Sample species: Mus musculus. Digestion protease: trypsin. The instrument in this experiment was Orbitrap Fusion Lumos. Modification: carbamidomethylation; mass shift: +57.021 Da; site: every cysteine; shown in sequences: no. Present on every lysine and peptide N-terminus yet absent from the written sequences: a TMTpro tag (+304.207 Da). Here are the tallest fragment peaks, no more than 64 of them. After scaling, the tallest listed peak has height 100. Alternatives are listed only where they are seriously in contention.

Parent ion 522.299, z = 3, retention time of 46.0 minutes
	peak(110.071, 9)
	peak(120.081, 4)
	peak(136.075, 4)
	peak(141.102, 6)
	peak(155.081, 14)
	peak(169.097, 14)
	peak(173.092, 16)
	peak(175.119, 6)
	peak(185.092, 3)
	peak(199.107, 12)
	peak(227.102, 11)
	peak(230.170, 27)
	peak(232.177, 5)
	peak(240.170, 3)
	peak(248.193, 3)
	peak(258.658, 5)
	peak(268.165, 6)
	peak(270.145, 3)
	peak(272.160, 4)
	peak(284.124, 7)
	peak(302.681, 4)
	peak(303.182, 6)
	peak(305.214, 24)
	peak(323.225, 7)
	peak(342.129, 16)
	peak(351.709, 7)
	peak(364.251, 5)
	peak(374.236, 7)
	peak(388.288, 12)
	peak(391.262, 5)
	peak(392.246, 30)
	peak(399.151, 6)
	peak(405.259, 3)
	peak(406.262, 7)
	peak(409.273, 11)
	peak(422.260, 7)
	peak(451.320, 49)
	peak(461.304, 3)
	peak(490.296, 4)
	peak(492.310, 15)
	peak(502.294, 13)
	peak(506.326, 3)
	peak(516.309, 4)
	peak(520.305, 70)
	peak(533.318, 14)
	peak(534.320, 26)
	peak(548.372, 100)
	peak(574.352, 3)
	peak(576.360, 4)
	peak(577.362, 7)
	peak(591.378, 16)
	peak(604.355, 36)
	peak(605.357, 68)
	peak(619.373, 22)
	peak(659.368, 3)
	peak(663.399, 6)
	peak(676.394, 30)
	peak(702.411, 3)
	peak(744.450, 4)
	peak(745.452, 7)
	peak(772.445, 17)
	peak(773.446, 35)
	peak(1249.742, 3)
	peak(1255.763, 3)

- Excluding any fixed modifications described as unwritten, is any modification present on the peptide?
  No, none to report.

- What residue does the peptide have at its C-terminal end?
  Lysine, written K.

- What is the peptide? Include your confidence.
  SQVGPEDPK
Reliability: 0.99

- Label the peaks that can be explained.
  155.081: internal-GP
199.107: internal-PE-CO
227.102: internal-PE
284.124: internal-GPE
305.214: whole tag
342.129: internal-PED
364.251: a1
392.246: b1
399.151: internal-GPED
451.320: y1
492.310: a2
502.294: b2-H2O
520.305: b2
548.372: y2
591.378: a3
619.373: b3
659.368: b4-NH3
663.399: y3
676.394: b4
745.452: a5
773.446: b5

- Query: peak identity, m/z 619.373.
  m/z 619.373, ion b3, the first 3 residues (SQV), charge 1+.

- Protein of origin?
  Opioid growth factor receptor (Ogfr, Q99PG2), residues 473 to 481.